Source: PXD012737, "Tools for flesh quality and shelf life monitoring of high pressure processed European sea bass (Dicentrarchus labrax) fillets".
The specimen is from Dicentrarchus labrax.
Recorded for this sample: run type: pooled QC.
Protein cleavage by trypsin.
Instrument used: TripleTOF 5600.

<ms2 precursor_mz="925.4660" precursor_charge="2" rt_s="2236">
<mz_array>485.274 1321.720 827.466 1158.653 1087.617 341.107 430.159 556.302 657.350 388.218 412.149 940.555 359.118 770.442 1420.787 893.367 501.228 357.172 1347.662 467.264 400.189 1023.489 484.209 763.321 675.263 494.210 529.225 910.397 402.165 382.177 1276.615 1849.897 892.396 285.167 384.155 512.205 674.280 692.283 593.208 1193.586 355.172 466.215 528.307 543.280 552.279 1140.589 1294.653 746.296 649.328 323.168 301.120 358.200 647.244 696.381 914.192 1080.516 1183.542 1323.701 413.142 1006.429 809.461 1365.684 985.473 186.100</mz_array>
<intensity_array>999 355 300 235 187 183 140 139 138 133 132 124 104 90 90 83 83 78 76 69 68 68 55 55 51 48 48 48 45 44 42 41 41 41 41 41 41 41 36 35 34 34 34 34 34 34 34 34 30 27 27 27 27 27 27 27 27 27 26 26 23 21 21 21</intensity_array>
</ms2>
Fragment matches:
y4: 388.218
y5 +P: 485.274
y6 +A: 556.302
y7 +T: 657.350
y8 +L: 770.442
y9 +G: 827.466
y10 +L: 940.555
y11 +F: 1087.617
y12 +A: 1158.653
y13 +Y: 1321.720
y14 +V: 1420.787
b3 +EDN: 359.118
b4 +A: 430.159
b5 +V: 529.225
b6 +Y: 692.283
b7 +A: 763.321
b8 +F: 910.397
b9 +L: 1023.489
b10 +G: 1080.516
b11 +L: 1193.586
b12 +T: 1294.653
b13 +A: 1365.684
y5-H2O: 467.264
y9-H2O: 809.461
b3-H2O: 341.107
b4-H2O: 412.149
b5-NH3: 512.205
b6-H2O: 674.280
b6-NH3: 675.263
b7-NH3: 746.296
b8-H2O: 892.396
b8-NH3: 893.367
b12-H2O: 1276.615
b13-H2O: 1347.662
a4: 402.165
a5: 501.228
internal-YAF: 382.177
Top candidate: EDNAVYAFLGLTAPPGSK
Match confidence: 99%
Alternatives: -
Modified residues: none | Elemental formula: C84H128N20O27 | Calculated monoisotopic mass: 1848.9258 Da | Protein match: SH3 domain-binding glutamic acid-rich-like protein (A0A8C4HU80) | Protein's organism: Dicentrarchus labrax | Precursor neutral mass: 1848.917 Da | Stretches of unproven order: E1-N3, P15-K18